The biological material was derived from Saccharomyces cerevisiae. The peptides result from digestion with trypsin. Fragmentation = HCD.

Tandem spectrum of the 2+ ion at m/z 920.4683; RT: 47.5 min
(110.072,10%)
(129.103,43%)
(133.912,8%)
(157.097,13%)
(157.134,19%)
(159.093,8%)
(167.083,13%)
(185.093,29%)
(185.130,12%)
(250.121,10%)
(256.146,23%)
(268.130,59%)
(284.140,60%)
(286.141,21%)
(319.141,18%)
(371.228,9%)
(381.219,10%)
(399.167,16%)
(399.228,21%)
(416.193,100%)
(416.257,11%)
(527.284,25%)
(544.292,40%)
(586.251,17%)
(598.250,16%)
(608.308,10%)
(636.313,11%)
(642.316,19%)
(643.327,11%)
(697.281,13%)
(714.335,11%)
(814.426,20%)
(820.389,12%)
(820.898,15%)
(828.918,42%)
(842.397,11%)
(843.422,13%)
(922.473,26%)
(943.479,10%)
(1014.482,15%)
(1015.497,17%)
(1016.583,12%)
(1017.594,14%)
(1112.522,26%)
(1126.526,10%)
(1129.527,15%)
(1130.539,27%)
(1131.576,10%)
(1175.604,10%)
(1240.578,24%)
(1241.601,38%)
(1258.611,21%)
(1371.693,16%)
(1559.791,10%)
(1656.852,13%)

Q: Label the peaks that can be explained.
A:
319.141,y2 +WN
416.193,y3 +P
544.292,y4 +K
814.426,y7 +GNV
943.479,y8 +E
1014.482,y9 +A
1129.527,y10 +D
185.130,b2 +LA
399.167,y3-NH3
1112.522,y10-NH3
1240.578,y11-NH3
157.134,a2
268.130,internal-PST-H2O
286.141,internal-PST
399.228,internal-PSTL
527.284,internal-PSTLQ
642.316,internal-PSTLQD
159.093,Imm-W

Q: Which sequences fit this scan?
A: LAPSTLQDAEGNVKPWN, confident, 99%

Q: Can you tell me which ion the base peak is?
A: The annotation at m/z 416.193 is y3, which stands for the last 3 residues (PWN), charge 1+.

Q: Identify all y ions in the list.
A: y2, y3, y4, y7, y8, y9 and y10.

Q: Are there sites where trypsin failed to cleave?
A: Missed sites: 0.

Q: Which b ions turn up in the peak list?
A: b2.